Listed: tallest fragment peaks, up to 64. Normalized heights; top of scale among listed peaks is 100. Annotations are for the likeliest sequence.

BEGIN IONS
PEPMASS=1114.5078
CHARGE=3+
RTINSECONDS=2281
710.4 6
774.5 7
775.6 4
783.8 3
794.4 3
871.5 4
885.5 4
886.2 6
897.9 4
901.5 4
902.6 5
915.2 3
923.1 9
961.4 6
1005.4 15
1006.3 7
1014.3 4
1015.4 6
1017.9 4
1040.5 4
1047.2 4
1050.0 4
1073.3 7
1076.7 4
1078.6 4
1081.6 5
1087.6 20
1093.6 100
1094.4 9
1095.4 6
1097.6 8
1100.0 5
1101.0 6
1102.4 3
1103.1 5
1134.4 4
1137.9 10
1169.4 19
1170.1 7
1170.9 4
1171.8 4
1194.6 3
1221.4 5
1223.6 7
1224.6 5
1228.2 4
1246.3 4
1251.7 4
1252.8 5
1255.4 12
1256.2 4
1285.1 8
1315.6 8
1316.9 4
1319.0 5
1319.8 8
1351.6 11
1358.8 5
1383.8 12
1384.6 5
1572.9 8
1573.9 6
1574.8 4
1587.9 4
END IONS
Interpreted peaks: y25++ = 1169.4 | b11 = 1005.4 | y27++ = 1255.4 | b29++ = 1285.1 | y16 = 1572.9 | y13 = 1315.6 | y7 = 774.5 | b11 M+1 = 1006.3 | y16 M+1 = 1573.9 | b12 = 1076.7 | y7 M+1 = 775.6
Putative peptide: GFSGLDGAKGDAGPAGPKGEP(ox)GSP(ox)GENGAP(ox)GQM(ox)GPR
Posterior probability: 20%
Competing matches: GFSGLDGAKGDAGPAGPKGEP(ox)GSP(ox)GENGAP(ox)GQMGP(ox)R (confidence 15%)
The doubt is over which residue is modified.

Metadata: The analysed material came from Mus musculus. Conditions of this sample: strain: C57BL/6J; material: soleus muscle; treatment: hypergravity. Cleaved with trypsin. Spectra from LTQ Orbitrap Elite. Fragment m/z values are accurate only to about 0.5.